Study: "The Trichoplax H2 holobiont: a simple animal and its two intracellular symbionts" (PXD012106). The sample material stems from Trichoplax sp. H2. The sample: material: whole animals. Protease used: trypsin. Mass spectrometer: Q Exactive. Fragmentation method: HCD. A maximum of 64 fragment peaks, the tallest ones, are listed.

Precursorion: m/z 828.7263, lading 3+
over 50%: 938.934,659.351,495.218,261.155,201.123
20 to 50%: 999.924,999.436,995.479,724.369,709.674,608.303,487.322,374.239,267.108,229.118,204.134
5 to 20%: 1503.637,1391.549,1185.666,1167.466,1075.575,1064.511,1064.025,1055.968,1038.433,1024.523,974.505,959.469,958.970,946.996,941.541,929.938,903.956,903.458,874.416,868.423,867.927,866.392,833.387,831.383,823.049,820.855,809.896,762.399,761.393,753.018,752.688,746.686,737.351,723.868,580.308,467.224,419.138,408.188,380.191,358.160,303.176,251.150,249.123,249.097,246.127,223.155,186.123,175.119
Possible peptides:
- DIEHIEEGDEPREFWDILGGK	very strong
Modifications: none
Intensity explained: 73%
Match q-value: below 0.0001
Protein: HP domain-containing protein (TRIADDRAFT_54421, B3RRZ6)
Protein positions: 604-624
Measured neutral mass: 2483.157 Da
Order not shown by the fragments: D1-I2, G8-D9, P11-D16, G20-K21
Annotation:
- y2-H2O+, 186.123
- a2+, 201.123
- y2+, 204.134
- HI-CO internal, 223.155
- b2+, 229.118
- EH-H2O internal, 249.097
- HI internal, 251.150
- y3+, 261.155
- EH internal, 267.108
- b3+, 358.160
- y4+, 374.239
- IEH internal, 380.191
- a4+, 467.224
- y5+, 487.322
- b4+, 495.218
- a5+, 580.308
- b5+, 608.303
- y11++, 659.351
- y18+++, 709.674
- y12++, 723.868
- y12++ M+1, 724.369
- b6+, 737.351
- y19+++, 752.688
- y19+++ M+1, 753.018
- y14++, 809.896
- parent-NH3+++, 823.049
- b7+, 866.392
- y15++, 874.416
- y16-H2O++, 929.938
- y16++, 938.934
- y17++, 995.479
- b16++, 999.436
- b9+, 1038.433
- b17++, 1055.968
- b10+, 1167.466